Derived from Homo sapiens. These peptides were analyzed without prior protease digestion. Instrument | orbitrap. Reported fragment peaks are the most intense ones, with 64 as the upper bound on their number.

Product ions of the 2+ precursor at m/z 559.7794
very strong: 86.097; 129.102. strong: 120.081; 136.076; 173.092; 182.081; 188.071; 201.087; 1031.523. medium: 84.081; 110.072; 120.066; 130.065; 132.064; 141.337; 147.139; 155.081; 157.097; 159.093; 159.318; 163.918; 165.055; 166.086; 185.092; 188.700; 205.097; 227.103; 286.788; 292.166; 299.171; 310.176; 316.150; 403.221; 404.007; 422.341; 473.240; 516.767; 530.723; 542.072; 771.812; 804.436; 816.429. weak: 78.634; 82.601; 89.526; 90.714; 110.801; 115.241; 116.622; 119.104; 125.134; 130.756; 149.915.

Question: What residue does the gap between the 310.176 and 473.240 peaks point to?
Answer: The gap is 163.064, which matches tyrosine (Y), residue mass 163.063.

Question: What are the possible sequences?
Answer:
#1 SPYNLAYKY - very strong, 99%

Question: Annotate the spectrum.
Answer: 84.081 K-NH3 immonium, 86.097 L/I immonium, 136.076 Y immonium, 157.097 a2, 182.081 y1, 185.092 b2, 292.166 y2-H2O, 299.171 int. NLA, 310.176 y2, 473.240 y3, 1031.523 y8

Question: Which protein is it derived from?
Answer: Renin receptor (ATP6AP2, O75787), residues 291 to 299.

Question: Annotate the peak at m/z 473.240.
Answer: m/z 473.240 is y3: the last 3 residues (YKY), charge 1+.

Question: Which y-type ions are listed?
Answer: y1, y2, y3 and y8.

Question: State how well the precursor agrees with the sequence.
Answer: With a calculated m/z of 559.7795, the error comes to -0.1 ppm.